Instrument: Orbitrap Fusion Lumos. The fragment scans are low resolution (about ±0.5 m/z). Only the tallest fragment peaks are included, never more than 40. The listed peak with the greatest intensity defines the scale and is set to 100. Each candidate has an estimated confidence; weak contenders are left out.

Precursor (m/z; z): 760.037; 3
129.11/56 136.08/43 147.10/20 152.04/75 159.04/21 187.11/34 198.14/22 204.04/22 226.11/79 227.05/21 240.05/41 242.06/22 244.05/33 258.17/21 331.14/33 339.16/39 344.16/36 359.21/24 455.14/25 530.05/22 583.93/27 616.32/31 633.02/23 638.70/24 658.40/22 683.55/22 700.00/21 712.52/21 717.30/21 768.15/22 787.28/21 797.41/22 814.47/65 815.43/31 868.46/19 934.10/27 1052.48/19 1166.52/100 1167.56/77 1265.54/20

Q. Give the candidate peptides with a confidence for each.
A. VSQDLDVEKPDAS[+79.9663]PTSLQLR
Certainty: 0.99
Competing matches: none close

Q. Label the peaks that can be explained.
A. 159.04 (a2), 187.11 (b2), 359.21 (y6^2), 583.93 (y11-98^2), 616.32 (y5), 633.02 (y11^2), 658.40 (b6), 712.52 (y13-98^2), 717.30 (y6), 797.41 (y7-17), 814.47 (y7), 815.43 (y7 iso1), 868.46 (y15^2 or b8-18), 1052.48 (y9)

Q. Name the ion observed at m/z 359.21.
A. You are looking at y6^2 at m/z 359.21, which corresponds to the last 6 residues (TSLQLR), charge 2+.

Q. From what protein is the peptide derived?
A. SAM and SH3 domain-containing protein 1 (Sash1, P59808), residues 82 to 101.